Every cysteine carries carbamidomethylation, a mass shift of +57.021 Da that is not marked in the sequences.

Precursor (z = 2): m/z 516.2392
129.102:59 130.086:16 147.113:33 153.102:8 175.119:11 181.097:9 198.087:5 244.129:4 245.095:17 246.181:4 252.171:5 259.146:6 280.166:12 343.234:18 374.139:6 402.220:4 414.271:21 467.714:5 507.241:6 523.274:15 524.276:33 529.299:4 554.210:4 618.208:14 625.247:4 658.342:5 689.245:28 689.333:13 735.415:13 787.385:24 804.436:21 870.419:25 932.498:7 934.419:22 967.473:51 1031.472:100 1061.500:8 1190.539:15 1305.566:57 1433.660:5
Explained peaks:
precursor+	1031.472
y_1-H2O+	129.102
y_1+	147.113
b_6+	689.245
y_8-CH4SO+	870.419
y_7+	787.385
y_8+	934.419
y_4+	414.271
y_3+	343.234
b_2+	245.095
y_1-NH3+	130.086
b_5+	618.208
b_2-CH4SO+	181.097
b_3+	374.139
y_6+	658.342
y_8++	467.714
y_2+	246.181
y_5+	529.299
b_6-CH4SO+	625.247
b_5-CH4SO+	554.210
Plausible peptides:
#1 PM[Oxidation]EEDAPVK (99%)
Formula: C43H70N10O17S
Mass error: -0.3 ppm
Share of listed intensity explained: 59%
Backbone bonds with an ion: 8 of 8
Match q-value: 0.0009
Order taken from the database: none

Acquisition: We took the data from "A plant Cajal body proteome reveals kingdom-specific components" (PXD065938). Organism(s): Nicotiana benthamiana. Recorded for this sample: material: leaf nuclear fractions and isolated Cajal bodies; extract: fluorescence-activated sorted nuclei and particles, crosslink reversed; method: label-free, Orbitrap Exploris 480, top20 HCD; pooled peak list. Enzyme: trypsin. Note that fragments of known charge are reported as if singly charged.